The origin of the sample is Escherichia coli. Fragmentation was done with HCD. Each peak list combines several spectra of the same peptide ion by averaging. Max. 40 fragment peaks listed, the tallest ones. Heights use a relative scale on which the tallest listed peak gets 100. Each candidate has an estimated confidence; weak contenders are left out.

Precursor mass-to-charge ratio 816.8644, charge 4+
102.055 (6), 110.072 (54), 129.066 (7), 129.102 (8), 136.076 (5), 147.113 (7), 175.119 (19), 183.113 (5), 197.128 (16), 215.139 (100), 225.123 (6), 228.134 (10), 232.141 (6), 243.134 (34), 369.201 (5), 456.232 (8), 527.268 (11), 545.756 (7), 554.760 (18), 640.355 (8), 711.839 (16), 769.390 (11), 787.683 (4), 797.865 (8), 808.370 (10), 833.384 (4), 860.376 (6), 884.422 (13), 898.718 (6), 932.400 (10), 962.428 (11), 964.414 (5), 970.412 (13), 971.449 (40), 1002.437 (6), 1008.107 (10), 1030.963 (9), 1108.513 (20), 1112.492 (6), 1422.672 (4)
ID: EILNTDSMHYHGSNAGN(+0.98)GGTVHSDEIASHGR, very strong, 99%
Modifications: deamidation on N17 | Elemental formula: C133H202N44O51S | Calculated mass: 3263.4286 Da | Matched intensity: 90% | Backbone bonds with an ion: 22 of 30 | Protein match: 1,4-alpha-glucan branching enzyme GlgB (glgB, P07762) | Residues: 677-707 | Order not fixed by the main ion series: E1-I2, S7-M8, G12-N14, G16-N17, G18-V21
Assignments:
102.055	a1
110.072	H immonium
129.066	AG internal
136.076	Y immonium
175.119	y1
215.139	a2
225.123	b2-H2O
228.134	LN internal
232.141	y2
243.134	b2
369.201	y3
456.232	y4
527.268	y5
545.756	y10-H2O²⁺
554.760	y10²⁺
640.355	y6
711.839	y14²⁺
769.390	y7
787.683	y23³⁺
797.865	y16²⁺
833.384	y17²⁺
860.376	y25³⁺
884.422	y8
898.718	y26³⁺
932.400	y27³⁺
962.428	y20²⁺
970.412	y28³⁺
971.449	y9
1008.107	y29³⁺
1030.963	y21²⁺
1108.513	y10
1112.492	y22²⁺
1422.672	y14